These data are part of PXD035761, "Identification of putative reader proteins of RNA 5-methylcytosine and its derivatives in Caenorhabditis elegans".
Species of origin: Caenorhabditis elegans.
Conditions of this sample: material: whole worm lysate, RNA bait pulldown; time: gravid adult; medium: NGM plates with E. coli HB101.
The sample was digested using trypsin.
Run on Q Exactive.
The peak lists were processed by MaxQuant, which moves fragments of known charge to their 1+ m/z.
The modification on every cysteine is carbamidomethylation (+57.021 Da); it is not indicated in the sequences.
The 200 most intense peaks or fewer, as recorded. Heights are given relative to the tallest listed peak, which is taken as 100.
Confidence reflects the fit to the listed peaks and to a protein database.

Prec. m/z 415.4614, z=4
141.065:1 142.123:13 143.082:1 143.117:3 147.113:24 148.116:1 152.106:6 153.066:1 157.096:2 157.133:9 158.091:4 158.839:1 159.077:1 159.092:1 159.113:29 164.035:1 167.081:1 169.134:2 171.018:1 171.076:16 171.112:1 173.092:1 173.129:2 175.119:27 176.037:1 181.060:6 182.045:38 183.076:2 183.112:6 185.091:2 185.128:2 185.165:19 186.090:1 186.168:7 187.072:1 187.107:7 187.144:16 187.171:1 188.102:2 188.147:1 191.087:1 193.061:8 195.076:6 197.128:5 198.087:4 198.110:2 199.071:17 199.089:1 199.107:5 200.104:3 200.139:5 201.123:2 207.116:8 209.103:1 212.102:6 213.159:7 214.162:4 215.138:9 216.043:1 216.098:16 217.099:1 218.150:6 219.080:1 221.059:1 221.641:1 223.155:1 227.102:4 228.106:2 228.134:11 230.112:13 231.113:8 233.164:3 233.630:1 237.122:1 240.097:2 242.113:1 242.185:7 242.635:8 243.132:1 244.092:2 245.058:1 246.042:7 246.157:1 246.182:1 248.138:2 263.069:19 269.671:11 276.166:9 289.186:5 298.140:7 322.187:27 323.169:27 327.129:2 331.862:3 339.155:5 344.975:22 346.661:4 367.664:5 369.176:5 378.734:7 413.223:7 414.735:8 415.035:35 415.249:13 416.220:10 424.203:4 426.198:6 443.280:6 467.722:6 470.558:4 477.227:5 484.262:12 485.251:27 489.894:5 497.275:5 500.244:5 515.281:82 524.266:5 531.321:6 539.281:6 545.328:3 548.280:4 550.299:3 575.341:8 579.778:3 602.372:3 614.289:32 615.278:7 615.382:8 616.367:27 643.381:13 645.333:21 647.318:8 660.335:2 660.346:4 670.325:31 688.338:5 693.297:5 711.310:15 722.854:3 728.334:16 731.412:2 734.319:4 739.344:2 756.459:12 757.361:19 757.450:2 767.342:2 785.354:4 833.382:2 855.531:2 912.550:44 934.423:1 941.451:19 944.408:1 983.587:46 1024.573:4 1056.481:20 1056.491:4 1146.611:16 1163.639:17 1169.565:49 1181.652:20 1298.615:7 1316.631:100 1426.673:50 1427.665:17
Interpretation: LTQFLDRN(+0.98)GEAHTR - 0.95
Modifications: deamidation on N8; Chemical formula: C70H111N23O24; Calculated monoisotopic mass: 1657.8172 Da; Cleavages seen: 11 of 13; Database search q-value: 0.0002; Taxon: Caenorhabditis elegans; Measured neutral mass: 1657.816 Da
Fragment ions: y1-17 at 158.091, y1 at 175.119, a2 at 187.144, a2 iso1 at 188.147, b2-18 at 197.128, y3-18^2 at 198.110, y3^2 at 207.116, b2 at 215.138, y4-18^2 at 233.630, y4^2 at 242.635, y2 at 276.166, y3 at 413.223, y4 at 484.262, internal LDRN(+0.98) at 500.244, b10-17^2 at 579.778, y6 at 670.325, y12^2 at 722.854, y7-18 at 767.342, y7 at 785.354, y8 at 941.451, y9 at 1056.481, y10 at 1169.565, y11-18 at 1298.615, y11 at 1316.631, y12-18 at 1426.673, y12-18 iso1 at 1427.665